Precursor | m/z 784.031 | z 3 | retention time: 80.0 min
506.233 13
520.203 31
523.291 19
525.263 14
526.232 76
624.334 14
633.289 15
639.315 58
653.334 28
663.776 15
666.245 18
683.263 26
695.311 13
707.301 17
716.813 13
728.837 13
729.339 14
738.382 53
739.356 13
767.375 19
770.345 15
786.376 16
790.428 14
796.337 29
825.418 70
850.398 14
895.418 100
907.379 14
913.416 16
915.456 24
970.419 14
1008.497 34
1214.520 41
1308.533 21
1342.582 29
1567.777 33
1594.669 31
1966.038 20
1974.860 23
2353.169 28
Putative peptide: VLYFENELQDC[Carbamidomethyl]NSVLMM[Oxidation]TK, 55%; or VLYFENELQDC[Carbamidomethyl]NSVLM[Oxidation]MTK, 45%
Precursor neutral mass: 2349.071 Da
Peaks accounted for under the best match: 526.23 = y4, 639.32 = y5, 738.38 = y6, 825.42 = y7, 1214.52 = y10, 1342.58 = y11, 1974.86 = y16, 523.29 = b4, 895.42 = b7, 1008.50 = b8, 1594.67 = b13-H2O, 520.20 = internal FENE

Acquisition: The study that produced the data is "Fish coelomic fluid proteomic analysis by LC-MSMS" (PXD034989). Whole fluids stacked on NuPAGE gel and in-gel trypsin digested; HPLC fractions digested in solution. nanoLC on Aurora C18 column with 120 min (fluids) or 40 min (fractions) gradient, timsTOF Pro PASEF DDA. The peptides come from proteins digested with trypsin. Data acquired on timsTOF Pro.